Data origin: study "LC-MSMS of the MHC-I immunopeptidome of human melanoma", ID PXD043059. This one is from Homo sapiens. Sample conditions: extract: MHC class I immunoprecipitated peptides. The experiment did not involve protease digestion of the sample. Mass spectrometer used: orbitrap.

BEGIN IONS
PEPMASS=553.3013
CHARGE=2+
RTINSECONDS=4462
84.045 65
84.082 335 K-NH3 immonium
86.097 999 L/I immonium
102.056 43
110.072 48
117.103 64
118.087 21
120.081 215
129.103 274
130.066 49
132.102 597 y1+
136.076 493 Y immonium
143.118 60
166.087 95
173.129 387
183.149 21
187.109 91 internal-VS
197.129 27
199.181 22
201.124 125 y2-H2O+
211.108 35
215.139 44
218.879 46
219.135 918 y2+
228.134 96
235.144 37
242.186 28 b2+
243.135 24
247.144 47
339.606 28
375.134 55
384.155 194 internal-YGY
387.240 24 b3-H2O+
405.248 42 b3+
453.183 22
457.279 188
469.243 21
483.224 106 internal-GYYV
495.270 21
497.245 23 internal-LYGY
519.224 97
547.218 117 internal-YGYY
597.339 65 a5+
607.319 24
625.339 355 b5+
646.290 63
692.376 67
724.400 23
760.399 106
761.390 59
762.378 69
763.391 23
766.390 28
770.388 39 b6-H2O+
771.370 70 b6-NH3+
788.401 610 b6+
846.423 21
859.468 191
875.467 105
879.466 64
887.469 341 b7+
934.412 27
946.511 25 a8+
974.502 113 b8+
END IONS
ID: KLYGYYVSI (0.99)
Formula: C55H80N10O14 | Monoisotopic mass: 1104.5855 Da | Precursor error: +2.3 ppm | Matched intensity: 65% | Bond coverage: 6 of 8 | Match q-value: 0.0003 | Protein's organism: Homo sapiens | Neutral mass: 1104.588 Da